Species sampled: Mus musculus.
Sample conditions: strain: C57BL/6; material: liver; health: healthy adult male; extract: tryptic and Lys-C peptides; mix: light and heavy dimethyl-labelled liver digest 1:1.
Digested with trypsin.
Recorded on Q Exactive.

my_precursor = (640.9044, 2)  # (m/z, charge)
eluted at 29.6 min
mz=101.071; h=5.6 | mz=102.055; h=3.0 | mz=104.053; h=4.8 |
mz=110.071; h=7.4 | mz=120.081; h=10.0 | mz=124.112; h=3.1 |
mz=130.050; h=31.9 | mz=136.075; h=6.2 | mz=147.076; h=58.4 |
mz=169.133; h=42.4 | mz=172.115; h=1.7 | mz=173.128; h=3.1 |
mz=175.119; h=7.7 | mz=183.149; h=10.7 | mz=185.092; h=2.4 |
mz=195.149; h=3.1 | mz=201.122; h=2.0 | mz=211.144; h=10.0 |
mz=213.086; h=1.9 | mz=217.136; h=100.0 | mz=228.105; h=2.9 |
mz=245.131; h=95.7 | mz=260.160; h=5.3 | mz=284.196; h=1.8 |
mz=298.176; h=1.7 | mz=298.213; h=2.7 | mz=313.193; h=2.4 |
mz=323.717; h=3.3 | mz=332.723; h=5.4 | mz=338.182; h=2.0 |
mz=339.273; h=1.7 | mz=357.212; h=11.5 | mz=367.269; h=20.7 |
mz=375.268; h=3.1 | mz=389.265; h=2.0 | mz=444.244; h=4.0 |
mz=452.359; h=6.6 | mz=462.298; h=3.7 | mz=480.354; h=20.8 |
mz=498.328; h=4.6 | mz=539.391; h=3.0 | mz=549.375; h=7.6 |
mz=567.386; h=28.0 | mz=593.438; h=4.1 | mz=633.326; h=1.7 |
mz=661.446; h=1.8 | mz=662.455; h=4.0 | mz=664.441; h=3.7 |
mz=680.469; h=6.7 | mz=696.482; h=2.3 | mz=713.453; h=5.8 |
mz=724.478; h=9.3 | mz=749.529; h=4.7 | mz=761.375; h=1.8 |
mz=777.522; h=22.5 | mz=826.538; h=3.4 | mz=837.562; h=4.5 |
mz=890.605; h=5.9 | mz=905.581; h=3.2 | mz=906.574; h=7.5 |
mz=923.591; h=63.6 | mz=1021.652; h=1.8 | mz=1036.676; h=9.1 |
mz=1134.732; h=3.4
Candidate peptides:
- IMIPLK[Dimethyl]ISPLQ, 0.90
Modifications: dimethylation on K6; Monoisotopic mass: 1279.7938 Da; Matched intensity: 74%; Bonds covered: 9 of 10; Source protein: Protein NipSnap homolog 1 (Nipsnap1, O55125); Location: 274-284; Species: Mus musculus; Precursor neutral mass: 1279.794 Da
Fragment matches:
  147.076 y(1)
  260.160 y(2)
  357.212 y(3)
  444.244 y(4)
  713.453 y(6)
  826.538 y(7)
  923.591 y(8)
  462.298 y(8)^2
  1036.676 y(9)
  245.131 b(2)
  724.478 b(6)
  837.562 b(7)
  1021.652 b(9)
  1134.732 b(10)
  130.050 y(1)-17
  905.581 y(8)-18
  906.574 b(8)-18
  217.136 a(2)
  696.482 a(6)
  173.128 internal-IS-28
  183.149 internal-IP-28
  185.092 internal-SP
  201.122 internal-IS
  211.144 internal-IP
  298.176 internal-ISP
  367.269 internal-PLK[Dimethyl]
  480.354 internal-IPLK[Dimethyl]
  567.386 internal-PLK[Dimethyl]IS
  664.441 internal-PLK[Dimethyl]ISP
  101.071 imm(Q)
  104.053 imm(M)